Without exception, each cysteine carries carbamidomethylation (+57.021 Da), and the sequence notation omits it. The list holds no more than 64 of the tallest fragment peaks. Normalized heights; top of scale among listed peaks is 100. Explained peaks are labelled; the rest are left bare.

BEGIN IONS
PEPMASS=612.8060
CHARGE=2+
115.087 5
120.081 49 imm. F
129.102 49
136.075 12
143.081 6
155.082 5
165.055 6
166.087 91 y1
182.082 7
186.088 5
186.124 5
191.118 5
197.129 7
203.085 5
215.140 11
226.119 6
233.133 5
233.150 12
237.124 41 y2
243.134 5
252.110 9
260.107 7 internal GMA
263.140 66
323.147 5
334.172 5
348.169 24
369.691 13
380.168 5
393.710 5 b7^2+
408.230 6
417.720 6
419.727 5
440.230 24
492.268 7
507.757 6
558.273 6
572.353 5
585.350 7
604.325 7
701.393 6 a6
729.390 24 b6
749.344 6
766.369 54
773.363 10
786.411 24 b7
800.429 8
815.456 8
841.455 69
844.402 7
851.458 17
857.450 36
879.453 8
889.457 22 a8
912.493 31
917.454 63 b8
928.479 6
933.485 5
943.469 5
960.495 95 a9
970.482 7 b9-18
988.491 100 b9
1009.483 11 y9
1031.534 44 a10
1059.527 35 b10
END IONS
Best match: SKDRLEGMAAF, probability 99%
Chemical formula: C52H85N15O17S
Monoisotopic mass: 1223.5969 Da
Bond coverage: 6 of 10
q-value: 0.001
Protein match: Enoyl-CoA hydratase, mitochondrial (ech-5, O45106)
Location: 266-276
Protein's organism: Caenorhabditis elegans
Termini: one end was not made by the enzyme
Stretches of unproven order: S1-K2, D3-E6

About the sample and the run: The sample was sourced from Caenorhabditis elegans. Sample details: strain: syp-4::ha(ie29); gfp::cosa-1(meIs8); genotype: HA-tagged SYP-4, GFP-tagged COSA-1; material: meiotic nuclei from germline; time: young adult (48 hours after L1); medium: peptone-enriched nematode growth medium with E. coli OP50; treatment: bait: anti-HA antibody (SYP-4::HA); extract: anti-HA immunoprecipitation, in-gel digestion. Enzymatic digestion was performed using chymotrypsin.